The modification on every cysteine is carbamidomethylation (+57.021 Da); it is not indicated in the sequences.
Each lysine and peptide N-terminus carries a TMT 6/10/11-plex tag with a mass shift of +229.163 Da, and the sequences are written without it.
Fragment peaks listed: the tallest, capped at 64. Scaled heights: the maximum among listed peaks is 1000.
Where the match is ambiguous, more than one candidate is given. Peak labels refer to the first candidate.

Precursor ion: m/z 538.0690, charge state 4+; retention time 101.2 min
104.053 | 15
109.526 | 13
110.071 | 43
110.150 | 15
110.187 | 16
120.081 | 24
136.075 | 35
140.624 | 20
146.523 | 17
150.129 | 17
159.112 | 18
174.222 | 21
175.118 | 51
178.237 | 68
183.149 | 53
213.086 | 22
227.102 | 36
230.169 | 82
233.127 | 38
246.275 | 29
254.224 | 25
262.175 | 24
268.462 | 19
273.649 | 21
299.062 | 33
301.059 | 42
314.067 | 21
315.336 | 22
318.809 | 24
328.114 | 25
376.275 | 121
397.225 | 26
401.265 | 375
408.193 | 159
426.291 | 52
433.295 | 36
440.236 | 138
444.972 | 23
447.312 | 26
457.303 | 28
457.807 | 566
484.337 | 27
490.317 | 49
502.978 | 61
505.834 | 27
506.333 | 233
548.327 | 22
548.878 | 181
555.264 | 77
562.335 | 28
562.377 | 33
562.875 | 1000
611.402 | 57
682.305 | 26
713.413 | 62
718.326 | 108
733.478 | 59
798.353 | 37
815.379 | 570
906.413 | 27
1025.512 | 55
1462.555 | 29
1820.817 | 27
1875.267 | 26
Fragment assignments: 175.118 = y1; 440.236 = y3; 555.264 = y4; 718.326 = y5; 815.379 = y6; 408.193 = y6(2+); 1025.512 = y8; 401.265 = b3(2+); 457.807 = b4(2+); 506.333 = b5(2+); 562.875 = b6(2+); 611.402 = b7(2+); 798.353 = y6-17; 110.071 = imm. H; 136.075 = imm. Y; 230.169 = whole tag
Matches:
1. KVDIPLPIPYDHQR: 99%
Modified residues: only the fixed ones; Calculated monoisotopic mass: 2148.2461 Da; Mass error: +0.4 ppm; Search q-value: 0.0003; Protein match: Platelet-derived growth factor receptor beta (PDGFRB, A0ABI7YSN9); Protein's organism: Felis catus; Order taken from the database: K1-D3, H12-Q13

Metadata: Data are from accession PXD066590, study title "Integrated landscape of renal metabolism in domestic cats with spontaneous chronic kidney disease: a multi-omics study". The material is from Felis catus. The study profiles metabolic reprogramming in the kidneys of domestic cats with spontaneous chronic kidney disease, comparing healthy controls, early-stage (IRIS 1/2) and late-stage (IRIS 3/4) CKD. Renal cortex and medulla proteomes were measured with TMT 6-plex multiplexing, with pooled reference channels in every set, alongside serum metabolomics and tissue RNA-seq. Sample conditions: material: kidney medulla. The peptides come from proteins digested with trypsin. Acquired on Orbitrap Fusion Lumos.